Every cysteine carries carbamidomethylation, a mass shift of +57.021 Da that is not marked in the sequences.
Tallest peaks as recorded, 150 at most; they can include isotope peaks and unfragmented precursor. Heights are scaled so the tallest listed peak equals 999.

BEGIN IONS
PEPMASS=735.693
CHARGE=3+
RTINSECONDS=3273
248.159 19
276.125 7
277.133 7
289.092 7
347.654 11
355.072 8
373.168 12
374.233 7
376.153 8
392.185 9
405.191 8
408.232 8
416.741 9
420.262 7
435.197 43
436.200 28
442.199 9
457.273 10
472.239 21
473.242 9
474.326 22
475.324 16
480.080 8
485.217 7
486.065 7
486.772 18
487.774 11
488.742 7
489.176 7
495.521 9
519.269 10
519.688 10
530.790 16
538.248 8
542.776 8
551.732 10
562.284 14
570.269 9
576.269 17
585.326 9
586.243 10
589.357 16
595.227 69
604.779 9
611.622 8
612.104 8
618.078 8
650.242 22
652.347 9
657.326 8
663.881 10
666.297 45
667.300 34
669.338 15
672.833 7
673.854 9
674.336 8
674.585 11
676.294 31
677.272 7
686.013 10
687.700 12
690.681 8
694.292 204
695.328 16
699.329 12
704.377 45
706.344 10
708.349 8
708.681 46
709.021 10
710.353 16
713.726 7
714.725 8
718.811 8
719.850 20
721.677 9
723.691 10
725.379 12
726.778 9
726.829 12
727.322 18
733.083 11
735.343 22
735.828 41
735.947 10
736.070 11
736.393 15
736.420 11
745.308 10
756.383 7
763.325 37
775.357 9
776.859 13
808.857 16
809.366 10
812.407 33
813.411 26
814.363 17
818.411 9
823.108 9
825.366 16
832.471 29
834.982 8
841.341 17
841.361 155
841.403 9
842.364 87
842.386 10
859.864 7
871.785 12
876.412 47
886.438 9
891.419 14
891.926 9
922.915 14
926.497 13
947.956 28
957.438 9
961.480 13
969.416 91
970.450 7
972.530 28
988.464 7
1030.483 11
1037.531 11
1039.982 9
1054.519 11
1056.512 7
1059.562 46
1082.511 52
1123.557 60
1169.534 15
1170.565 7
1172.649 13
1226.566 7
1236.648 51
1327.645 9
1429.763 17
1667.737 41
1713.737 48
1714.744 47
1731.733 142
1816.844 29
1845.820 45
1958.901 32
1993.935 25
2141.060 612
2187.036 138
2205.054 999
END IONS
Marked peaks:
248.159: y2
474.326: y4
589.357: y5
704.377: y6
832.471: y7
416.741: y7²⁺
1123.557: y10
562.284: y10²⁺
1236.648: y11
756.383: y13²⁺
435.197: b3
595.227: b4
694.292: b5
347.654: b5²⁺
841.361: b6
969.416: b7
485.217: b7²⁺
1082.511: b8
1169.534: b9
1226.566: b10
808.857: b13²⁺
1731.733: b14
922.915: b15²⁺
408.232: y7-NH3²⁺
972.530: y9-CH4SO
1059.562: y10-CH4SO
1172.649: y11-CH4SO
673.854: y12-H2O²⁺
674.336: y12-NH3²⁺
677.272: b5-NH3
576.269: b9-H2O²⁺
604.779: b10-H2O²⁺
1667.737: b14-CH4SO
1713.737: b14-H2O
970.450: b16-H2O²⁺
666.297: a5
2205.054: prec
472.239: int(KDDI)
473.242: int(KDDI)+i
667.300: a5+i
842.364: b6+i
1714.744: b14-H2O+i
Sequence: RYDCVFQLSGM[Oxidation]KDDIITK (prob. 99%)
Modified residues: oxidation on M11 | Chemical formula: C95H153N25O31S2 | Calculated mass: 2204.0606 Da | Share of listed intensity explained: 54% | Observed mass: 2204.057 Da | Stretches of unproven order: R1-D3, T17-K18

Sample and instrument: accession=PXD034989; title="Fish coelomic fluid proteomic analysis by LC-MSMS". Proteolysis: trypsin. The instrument in this experiment was timsTOF Pro.